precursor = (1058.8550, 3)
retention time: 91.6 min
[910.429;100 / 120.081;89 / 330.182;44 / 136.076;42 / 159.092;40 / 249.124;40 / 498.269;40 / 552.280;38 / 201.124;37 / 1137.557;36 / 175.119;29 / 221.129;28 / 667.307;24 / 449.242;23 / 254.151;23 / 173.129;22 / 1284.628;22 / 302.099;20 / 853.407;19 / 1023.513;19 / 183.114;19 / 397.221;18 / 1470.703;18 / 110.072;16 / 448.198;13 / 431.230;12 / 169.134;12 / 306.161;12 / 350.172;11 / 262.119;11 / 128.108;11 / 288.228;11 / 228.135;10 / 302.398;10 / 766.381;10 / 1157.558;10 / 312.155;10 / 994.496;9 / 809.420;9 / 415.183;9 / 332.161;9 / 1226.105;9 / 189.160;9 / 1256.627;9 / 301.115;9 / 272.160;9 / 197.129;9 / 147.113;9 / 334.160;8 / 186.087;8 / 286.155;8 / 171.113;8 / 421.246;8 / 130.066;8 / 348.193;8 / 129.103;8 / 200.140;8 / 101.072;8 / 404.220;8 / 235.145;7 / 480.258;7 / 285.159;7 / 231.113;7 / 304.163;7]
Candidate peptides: {"VTFTPGK(gg)TPVDGQYVWFNIGSVDTFER": 0.99}
Formula: C146H212N36O44; Calculated mass: 3173.5458 Da; Intensity explained: 80%; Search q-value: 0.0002; Source protein: Mitochondrial inner membrane m-AAA protease component AFG3L2 (AFG3L2, Q9Y4W6); Residues: 198-224; Taxon: Homo sapiens; Observed mass: 3173.543 Da; Stretches of unproven order: V1-T2, P5-V15, T24-F25
Annotated peaks:
175.119 → y1+
304.163 → y2+
552.280 → y4+
667.307 → y5+
334.160 → y5++
766.381 → y6+
853.407 → y7+
910.429 → y8+
1023.513 → y9+
1137.557 → y10+
1284.628 → y11+
1470.703 → y12+
201.124 → b2+
348.193 → b3+
449.242 → b4+
286.155 → y2-H2O+
183.114 → b2-H2O+
330.182 → b3-H2O+
431.230 → b4-H2O+
173.129 → a2+
421.246 → a4+
169.134 → PV-CO internal
171.113 → IG internal
186.087 → GQ internal
197.129 → PV internal
200.140 → NI-CO internal
221.129 → TF-CO internal
228.135 → NI internal
231.113 → TF-H2O internal
249.124 → TF internal
262.119 → FN internal
301.115 → DGQ internal
312.155 → PVD internal
332.161 → TFT-H2O internal
350.172 → TFT internal
397.221 → PGK(gg) internal
448.198 → WFN internal
498.269 → TPGK(gg) internal
101.072 → imm. Q
120.081 → imm. F
136.076 → imm. Y
159.092 → imm. W

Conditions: Species sampled: Homo sapiens. Sample conditions: strain: U2OS; material: cells; treatment: MG132 (proteasome inhibitor); dose: 10 µM; time: 4 h; medium: DMEM with 10% fetal bovine serum; extract: diGly (K-ε-GG) antibody enrichment; fraction: pool P1. Digestion: trypsin. Run on Q Exactive, fragmented with HCD.